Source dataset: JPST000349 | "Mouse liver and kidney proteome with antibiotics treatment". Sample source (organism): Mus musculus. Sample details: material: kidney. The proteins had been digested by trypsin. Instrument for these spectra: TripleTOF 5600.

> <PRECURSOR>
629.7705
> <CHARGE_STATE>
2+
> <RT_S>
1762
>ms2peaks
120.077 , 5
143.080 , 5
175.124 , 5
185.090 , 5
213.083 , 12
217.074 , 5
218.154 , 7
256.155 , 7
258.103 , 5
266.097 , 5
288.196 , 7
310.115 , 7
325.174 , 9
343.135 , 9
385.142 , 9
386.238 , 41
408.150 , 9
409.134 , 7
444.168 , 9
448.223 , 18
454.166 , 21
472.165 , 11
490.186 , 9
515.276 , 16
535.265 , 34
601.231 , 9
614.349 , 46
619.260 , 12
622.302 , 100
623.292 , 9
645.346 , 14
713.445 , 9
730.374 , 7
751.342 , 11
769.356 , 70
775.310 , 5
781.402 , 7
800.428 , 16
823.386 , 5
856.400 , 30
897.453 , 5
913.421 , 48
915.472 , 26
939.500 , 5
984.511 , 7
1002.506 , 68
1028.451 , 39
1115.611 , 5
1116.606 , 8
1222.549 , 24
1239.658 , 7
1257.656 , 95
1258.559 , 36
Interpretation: ETDGSFSSC[+57.0215]LR (99%)
Modifications: carbamidomethylation on C9; Formula: C50H79N15O21S; Matched intensity: 37%; Backbone bonds with an ion: 6 of 10; Organism: Mus musculus; Residues whose order the peaks leave open: E1-T2, S8-R11
Peaks accounted for: 535.27: y4, 622.30: y5, 769.36: y6, 856.40: y7, 913.42: y8, 1028.45: y9, 490.19: b5, 751.34: y6-18, 213.08: b2-18, 385.14: b4-18, 472.17: b5-18